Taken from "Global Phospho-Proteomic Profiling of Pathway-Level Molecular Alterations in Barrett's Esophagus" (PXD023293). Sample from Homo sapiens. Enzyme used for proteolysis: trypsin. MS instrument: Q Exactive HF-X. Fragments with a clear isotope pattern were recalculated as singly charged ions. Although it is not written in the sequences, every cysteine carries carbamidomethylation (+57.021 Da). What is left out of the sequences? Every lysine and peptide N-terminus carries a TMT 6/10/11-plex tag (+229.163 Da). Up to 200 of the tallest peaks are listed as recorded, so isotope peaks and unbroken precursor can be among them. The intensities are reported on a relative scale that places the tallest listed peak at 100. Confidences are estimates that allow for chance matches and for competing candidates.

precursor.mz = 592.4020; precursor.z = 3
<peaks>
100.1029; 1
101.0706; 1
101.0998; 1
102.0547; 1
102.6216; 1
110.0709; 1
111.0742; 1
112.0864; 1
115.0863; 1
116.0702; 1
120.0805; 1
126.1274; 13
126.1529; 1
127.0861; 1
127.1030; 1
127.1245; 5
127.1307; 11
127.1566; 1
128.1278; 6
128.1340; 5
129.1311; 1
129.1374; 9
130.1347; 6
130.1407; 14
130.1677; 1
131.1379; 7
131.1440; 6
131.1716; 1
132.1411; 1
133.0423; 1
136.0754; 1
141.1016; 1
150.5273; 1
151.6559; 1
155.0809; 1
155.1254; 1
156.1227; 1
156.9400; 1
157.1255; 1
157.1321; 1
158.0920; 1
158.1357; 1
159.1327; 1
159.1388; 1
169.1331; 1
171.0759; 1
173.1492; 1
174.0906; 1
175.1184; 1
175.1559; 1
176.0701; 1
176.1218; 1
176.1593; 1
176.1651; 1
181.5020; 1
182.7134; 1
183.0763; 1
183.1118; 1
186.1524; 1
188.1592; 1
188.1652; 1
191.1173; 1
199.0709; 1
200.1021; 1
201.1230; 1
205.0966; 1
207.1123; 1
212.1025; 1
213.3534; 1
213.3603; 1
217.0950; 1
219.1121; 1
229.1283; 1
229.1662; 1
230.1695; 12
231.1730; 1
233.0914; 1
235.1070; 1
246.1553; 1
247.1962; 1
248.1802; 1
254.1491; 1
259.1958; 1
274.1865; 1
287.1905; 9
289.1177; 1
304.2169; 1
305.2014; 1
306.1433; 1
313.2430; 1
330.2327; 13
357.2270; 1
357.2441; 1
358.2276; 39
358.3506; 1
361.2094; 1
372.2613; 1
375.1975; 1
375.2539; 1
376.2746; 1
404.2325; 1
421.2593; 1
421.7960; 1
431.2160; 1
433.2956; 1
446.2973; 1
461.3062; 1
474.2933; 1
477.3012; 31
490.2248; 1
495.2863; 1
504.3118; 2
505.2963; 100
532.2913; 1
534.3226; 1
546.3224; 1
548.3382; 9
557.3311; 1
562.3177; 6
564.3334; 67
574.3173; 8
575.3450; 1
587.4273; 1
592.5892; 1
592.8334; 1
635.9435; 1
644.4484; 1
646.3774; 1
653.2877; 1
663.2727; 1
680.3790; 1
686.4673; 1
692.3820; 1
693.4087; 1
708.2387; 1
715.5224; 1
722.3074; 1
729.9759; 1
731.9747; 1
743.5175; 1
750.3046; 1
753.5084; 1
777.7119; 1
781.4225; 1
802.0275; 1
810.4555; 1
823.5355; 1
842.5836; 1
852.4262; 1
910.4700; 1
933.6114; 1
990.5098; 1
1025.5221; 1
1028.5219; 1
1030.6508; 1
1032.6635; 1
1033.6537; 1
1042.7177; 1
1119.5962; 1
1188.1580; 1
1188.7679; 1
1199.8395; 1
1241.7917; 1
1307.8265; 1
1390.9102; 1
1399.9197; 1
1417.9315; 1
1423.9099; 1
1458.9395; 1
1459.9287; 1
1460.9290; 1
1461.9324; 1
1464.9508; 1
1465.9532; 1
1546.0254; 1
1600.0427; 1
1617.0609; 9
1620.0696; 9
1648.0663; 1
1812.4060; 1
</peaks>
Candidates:
  KGVVKAEK (60%)
Observed mass: 1774.184 Da
Matched peaks:
376.27 → y1 +K
933.61 → y4 +KAE
1032.66 → y5 +V
1188.77 → y7 +GV
587.43 → b1 +K
644.45 → b2 +G
743.52 → b3 +V
372.26 → b3²⁺
842.58 → b4 +V
421.80 → b4²⁺
1199.84 → b5 +K
635.94 → b6²⁺ +A
1399.92 → b7 +E
715.52 → a3
102.05 → immonium E
230.17 → tag ion
126.13 → tag reporter
127.12 → tag reporter
127.13 → tag reporter
128.13 → tag reporter
128.13 → tag reporter
129.13 → tag reporter
129.14 → tag reporter
130.13 → tag reporter
130.14 → tag reporter
131.14 → tag reporter
131.14 → tag reporter
132.14 → tag reporter+i
231.17 → tag ion+i